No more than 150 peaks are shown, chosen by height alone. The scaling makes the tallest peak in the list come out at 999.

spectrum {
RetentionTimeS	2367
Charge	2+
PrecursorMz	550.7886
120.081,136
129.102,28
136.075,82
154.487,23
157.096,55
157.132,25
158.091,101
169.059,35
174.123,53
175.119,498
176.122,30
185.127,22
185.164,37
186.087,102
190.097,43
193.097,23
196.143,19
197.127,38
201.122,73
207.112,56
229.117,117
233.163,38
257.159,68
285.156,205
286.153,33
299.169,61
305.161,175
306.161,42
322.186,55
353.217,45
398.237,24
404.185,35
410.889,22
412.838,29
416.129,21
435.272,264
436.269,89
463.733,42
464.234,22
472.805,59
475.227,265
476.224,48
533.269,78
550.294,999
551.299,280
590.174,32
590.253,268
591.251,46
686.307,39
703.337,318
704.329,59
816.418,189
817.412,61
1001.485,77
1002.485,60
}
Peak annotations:
175.12: y1 +R
404.19: y3 +ND
475.23: y4 +A
590.25: y5 +D
703.34: y6 +L
816.42: y7 +L
1001.49: y9 +GQ
157.10: b2 +VG
285.16: b3 +Q
398.24: b4 +L
158.09: y1-17
686.31: y6-17
463.73: y8-18^2+
129.10: a2
257.16: a3
186.09: int. GQ
201.12: int. LD-28
229.12: int. LD
299.17: int. GQL
176.12: y1 isotope
464.23: y8-18^2+ isotope
591.25: y5 isotope
1002.49: y9 isotope
Possible peptides:
1. VGQLLDANDR (confidence 0.99)
Modifications: none | Molecular formula: C45H77N15O17 | Monoisotopic mass: 1099.5622 Da | Cleavages seen: 8 of 9 | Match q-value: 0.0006 | Source protein: PCI domain-containing protein (PTSG_08410, F2UJL6) | Protein positions: 843-852 | Observed mass: 1099.563 Da | Order not fixed by the main ion series: N8-D9

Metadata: Enzymatic digestion was performed using trypsin.